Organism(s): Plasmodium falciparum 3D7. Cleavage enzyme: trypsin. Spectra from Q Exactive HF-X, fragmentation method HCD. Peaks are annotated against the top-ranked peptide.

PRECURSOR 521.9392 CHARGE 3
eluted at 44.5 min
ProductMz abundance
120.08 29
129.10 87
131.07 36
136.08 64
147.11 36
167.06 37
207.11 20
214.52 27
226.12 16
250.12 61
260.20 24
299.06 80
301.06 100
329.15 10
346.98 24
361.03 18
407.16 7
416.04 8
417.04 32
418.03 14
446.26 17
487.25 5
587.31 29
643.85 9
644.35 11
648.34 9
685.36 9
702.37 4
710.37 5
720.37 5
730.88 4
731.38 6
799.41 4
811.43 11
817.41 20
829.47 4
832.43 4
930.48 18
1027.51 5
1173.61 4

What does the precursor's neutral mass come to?
Result 1562.796 Da; calc: (m/z − 1.00728) × 3.

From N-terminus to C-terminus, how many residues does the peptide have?
The peptide has 13 residues.

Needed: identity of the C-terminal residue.
Lysine, symbol K.

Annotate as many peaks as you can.
y1-18 129.10
imm(Y) 136.08
y1 147.11
a2 250.12
y2 260.20
y4 446.26
y10(2+) 587.31
y11(2+) 643.85
y11(2+) iso1 644.35
y6-17 685.36
y6 702.37
y7 817.41
y8 930.48
y10 1173.61

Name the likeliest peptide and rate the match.
NYIDKLDQQGELK
Match confidence: high
Alternatives: none

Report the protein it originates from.
Rhoptry-associated leucine zipper-like protein 1 (PF3D7_0722200, Q8IBN1), residues 367 to 379.

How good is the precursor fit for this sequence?
With a calculated m/z of 521.9386, the error comes to +1.1 ppm.